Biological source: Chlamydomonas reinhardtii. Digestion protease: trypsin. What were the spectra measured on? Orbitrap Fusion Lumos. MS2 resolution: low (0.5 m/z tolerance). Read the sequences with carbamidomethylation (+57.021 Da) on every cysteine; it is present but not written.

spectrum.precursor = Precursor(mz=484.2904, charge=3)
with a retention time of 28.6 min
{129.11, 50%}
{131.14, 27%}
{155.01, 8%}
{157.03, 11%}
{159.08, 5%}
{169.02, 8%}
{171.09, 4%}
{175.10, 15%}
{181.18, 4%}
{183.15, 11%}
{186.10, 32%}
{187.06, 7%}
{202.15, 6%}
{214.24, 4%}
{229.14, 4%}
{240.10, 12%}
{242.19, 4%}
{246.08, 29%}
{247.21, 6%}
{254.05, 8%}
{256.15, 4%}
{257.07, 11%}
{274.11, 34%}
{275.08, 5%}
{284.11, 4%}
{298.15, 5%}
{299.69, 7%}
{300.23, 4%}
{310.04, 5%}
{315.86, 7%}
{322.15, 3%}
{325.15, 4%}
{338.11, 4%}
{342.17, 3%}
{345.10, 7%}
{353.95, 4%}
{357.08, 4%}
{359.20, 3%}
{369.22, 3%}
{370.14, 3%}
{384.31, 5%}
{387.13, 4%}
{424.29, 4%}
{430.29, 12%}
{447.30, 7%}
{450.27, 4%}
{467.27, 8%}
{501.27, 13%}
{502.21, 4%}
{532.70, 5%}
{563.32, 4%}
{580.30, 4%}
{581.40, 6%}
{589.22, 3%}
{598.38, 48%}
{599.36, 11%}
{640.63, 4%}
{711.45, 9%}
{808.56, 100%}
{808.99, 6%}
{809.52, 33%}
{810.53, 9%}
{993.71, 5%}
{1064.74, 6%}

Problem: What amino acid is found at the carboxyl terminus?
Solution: Arginine, R.

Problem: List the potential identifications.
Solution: LCLAGKPLPAAIAR
Probability: 99%

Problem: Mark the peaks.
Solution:
  808.56 y8+
  598.38 y6+
  274.11 b2+
  246.08 y2+ or a2+
  175.10 y1+
  501.27 y5+
  430.29 y4+
  157.03 y1-H2O+
  599.36 y6+ isotope
  257.07 b2-NH3+
  711.45 y7+
  299.69 y6++
  1064.74 y11+
  993.71 y10+
  256.15 b2-H2O+
  229.14 y2-NH3+
  387.13 b3+
  502.21 y5+ isotope
  369.22 b3-H2O+
  342.17 y3-NH3+
  322.15 b6++

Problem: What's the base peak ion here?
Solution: m/z 808.56 is identified as y8+, representing the last 8 residues (PLPAAIAR), charge 1+.

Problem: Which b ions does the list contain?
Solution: b2, b3 and b6.